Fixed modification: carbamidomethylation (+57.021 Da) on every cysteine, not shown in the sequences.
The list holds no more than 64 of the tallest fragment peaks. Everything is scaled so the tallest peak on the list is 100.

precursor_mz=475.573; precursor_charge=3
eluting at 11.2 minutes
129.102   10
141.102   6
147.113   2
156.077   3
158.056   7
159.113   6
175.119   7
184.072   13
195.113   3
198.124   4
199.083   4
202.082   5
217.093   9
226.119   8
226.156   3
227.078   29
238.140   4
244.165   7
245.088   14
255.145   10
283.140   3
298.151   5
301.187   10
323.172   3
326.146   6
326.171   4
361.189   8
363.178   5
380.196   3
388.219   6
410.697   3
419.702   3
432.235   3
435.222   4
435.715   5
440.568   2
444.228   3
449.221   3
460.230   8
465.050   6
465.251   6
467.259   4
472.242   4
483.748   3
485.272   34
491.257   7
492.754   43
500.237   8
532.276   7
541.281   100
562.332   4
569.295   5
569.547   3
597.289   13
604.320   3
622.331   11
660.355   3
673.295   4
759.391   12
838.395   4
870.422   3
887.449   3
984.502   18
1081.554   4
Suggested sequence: (+43.01)-GGSVPPQHHPSGPK [confident]
Elemental formula: C61H93N21O19 | Theoretical neutral mass: 1423.6957 Da | Share of listed intensity explained: 75% | Backbone bonds with an ion: 12 of 13 | Species: Homo sapiens | Observed mass: 1423.697 Da | Residues the ladder does not order: G1-G2
Marked peaks:
| m/z | ion |
|---|---|
| 129.10 | y1-H2O |
| 147.11 | y1 |
| 158.06 | b2 |
| 195.11 | int. PP |
| 198.12 | int. PQ-CO |
| 217.09 | a3 |
| 226.12 | int. PQ |
| 226.16 | y2-H2O |
| 227.08 | b3-H2O |
| 244.17 | y2 |
| 245.09 | b3 |
| 301.19 | y3 |
| 323.17 | int. PPQ |
| 326.15 | b4-H2O |
| 363.18 | int. PQH |
| 380.20 | y7^2+ |
| 388.22 | y4 |
| 435.22 | y8-H2O^2+ |
| 435.72 | y8-NH3^2+ |
| 444.23 | y8^2+ |
| 460.23 | int. PPQH |
| 467.26 | y5-H2O |
| 483.75 | y9-H2O^2+ |
| 485.27 | y5 |
| 492.75 | y9^2+ |
| 500.24 | int. PQHH |
| 532.28 | y10-H2O^2+ |
| 541.28 | y10^2+ |
| 597.29 | int. PPQHH |
| 604.32 | y6-H2O |
| 622.33 | y6 |
| 759.39 | y7 |
| 870.42 | y8-NH3 |
| 887.45 | y8 |
| 984.50 | y9 |
| 1081.55 | y10 |

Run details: Sample origin: Homo sapiens. Recorded for this sample: clinical group: histologically normal; time: adult; material: monocytes; extract: basic reversed-phase peptide fractionation; method: basic reversed-phase fractionation, LTQ Orbitrap Elite; fraction: 13. Digested with trypsin. Fragmentation mode: HCD.